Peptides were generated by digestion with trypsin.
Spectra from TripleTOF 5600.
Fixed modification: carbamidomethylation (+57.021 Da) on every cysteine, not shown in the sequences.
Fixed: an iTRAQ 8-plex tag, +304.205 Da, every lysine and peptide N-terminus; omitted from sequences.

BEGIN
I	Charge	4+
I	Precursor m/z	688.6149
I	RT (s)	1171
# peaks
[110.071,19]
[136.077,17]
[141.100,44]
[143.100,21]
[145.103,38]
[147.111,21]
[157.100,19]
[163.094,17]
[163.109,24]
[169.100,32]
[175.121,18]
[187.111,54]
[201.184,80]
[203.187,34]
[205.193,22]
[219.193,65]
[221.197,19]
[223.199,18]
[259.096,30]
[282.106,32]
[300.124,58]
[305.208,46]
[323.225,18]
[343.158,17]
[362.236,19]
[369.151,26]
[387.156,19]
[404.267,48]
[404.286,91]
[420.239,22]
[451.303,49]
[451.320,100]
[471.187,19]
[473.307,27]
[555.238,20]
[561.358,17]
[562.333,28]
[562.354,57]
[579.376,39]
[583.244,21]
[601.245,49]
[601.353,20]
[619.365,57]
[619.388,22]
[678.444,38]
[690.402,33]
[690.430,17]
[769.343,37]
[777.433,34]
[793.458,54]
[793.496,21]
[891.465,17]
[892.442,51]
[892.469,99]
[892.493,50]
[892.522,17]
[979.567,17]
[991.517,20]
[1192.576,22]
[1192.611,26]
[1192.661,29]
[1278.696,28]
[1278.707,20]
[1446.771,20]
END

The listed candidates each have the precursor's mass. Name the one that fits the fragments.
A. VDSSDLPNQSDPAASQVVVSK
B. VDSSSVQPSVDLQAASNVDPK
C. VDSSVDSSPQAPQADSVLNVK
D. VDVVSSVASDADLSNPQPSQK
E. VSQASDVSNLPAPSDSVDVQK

VSQASDVSNLPAPSDSVDVQK, candidate E.

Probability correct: 99%
Peak identities: 404.286 is b1, 451.320 is y1, 473.307 is b2-H2O, 555.238 is internal-PAPSDS, 562.354 is y2-NH3, 579.376 is y2, 601.245 is internal-PSDSVD, 601.353 is b3-H2O, 619.365 is b3, 678.444 is y3, 690.402 is b4, 777.433 is b5, 793.458 is y4, 892.469 is b6, 979.567 is y6, 991.517 is b7, 1192.611 is b9, 1278.696 is y9, 1446.771 is y11